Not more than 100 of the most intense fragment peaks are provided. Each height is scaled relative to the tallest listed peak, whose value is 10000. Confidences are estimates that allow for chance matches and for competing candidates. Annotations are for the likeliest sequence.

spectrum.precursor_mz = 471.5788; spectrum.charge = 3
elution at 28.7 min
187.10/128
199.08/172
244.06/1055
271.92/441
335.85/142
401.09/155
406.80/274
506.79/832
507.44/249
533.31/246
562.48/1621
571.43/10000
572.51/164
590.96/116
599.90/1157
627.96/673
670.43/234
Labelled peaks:
533.31  y5
670.43  y6
406.80  y8^2
506.79  y10^2
571.43  y11^2
627.96  y12^2
562.48  y11-H2O^2
244.06  a2
Assignment: [Carbamidomethyl]-TIEAEAAHGTVTR [0.75]

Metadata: Sample source (organism): Mus musculus. Sample details: material: heart ventricle lysate. Digested with trypsin. Precursors were fragmented using CID; instrument: LTQ Orbitrap Discovery. Expect fragment mass errors of up to 0.5 m/z.